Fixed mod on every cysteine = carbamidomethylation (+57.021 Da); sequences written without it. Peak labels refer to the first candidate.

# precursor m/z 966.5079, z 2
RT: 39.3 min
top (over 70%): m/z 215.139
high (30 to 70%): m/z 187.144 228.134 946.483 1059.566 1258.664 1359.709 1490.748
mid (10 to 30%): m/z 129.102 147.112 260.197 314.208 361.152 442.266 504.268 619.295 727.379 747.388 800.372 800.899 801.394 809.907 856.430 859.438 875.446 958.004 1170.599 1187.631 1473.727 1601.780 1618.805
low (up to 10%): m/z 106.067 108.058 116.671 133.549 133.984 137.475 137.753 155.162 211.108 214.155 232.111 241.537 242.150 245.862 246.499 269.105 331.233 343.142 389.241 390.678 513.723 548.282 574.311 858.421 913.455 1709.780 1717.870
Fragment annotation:
  147.112 y1 +K
  260.197 y2 +L
  389.241 y3 +E
  504.268 y4 +N(deam)
  619.295 y5 +D
  747.388 y6 +K
  875.446 y7 +Q
  946.483 y8 +A
  1059.566 y9 +L
  1187.631 y10 +Q
  1258.664 y11 +A
  1359.709 y12 +T
  1490.748 y13 +M
  1618.805 y14 +Q
  809.907 y14^2+
  1717.870 y15 +V
  859.438 y15^2+
  215.139 b2 +TL
  314.208 b3 +V
  442.266 b4 +Q
  129.102 y1-H2O
  858.421 y7-NH3
  1170.599 y10-NH3
  1473.727 y13-NH3
  1601.780 y14-NH3
  800.899 y14-H2O^2+
  801.394 y14-NH3^2+
  727.379 b7-H2O
  856.430 b8-NH3
  187.144 a2
  958.004 p-NH3^2+
  214.155 int(QL-CO)
  228.134 int(VQ)
  242.150 int(QL)
  343.142 int(QMT-H2O)
  361.152 int(QMT)
First choice: TLVQMTAQLAQKDN(deam)ELK
Confidence: 99%
Theoretical neutral mass: 1931.0034 Da
Share of listed intensity explained: 86%
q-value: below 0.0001
Order not fixed by the main ion series: T1-L2

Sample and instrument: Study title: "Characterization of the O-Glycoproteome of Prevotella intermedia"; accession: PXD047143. The origin of the sample is Prevotella intermedia ATCC 25611 = DSM 20706. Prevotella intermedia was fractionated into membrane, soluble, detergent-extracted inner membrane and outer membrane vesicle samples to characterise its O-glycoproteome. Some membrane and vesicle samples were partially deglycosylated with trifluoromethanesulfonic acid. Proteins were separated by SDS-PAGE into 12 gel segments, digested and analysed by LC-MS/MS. The sample: strain: ATCC 25611. Proteins were proteolysed with trypsin. Measurements were performed with Orbitrap Fusion Lumos as the instrument.